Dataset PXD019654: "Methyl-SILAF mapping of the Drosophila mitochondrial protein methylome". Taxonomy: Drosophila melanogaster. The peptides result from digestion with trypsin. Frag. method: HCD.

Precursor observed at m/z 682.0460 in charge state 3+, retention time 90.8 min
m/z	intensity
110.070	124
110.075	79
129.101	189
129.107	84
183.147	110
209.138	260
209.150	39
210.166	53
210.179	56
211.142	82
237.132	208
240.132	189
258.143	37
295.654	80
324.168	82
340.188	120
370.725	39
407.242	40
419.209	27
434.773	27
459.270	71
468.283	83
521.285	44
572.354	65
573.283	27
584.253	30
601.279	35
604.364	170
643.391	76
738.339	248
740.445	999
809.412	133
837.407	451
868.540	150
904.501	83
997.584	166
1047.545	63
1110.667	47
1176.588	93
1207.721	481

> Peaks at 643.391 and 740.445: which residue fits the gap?
gap=97.054; residue=proline (P); residue mass=97.053

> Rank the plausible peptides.
HVGLNC[Carbamidomethyl]GVPIEKPALGINR
ID confidence: 0.99
Lower-ranked matches: none

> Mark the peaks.
H immonium (110.07); a2+ (209.14); b2+ (237.13); internal-PIE (340.19); y7++ (370.73); b4+ (407.24); b8++ (419.21); y8++ (434.77); y4+ (459.27); internal-PIEK (468.28); b5+ (521.29); y5+ (572.35); y11++ (604.36); y6+ (643.39); b7+ (738.34); y7+ (740.45); a8+ (809.41); b8+ (837.41); y8+ (868.54); y17++ (904.50); y9+ (997.58); b10+ (1047.55); y10+ (1110.67); b11+ (1176.59); y11+ (1207.72)

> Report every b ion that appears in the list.
b2, b4, b5, b7, b8, b10 and b11.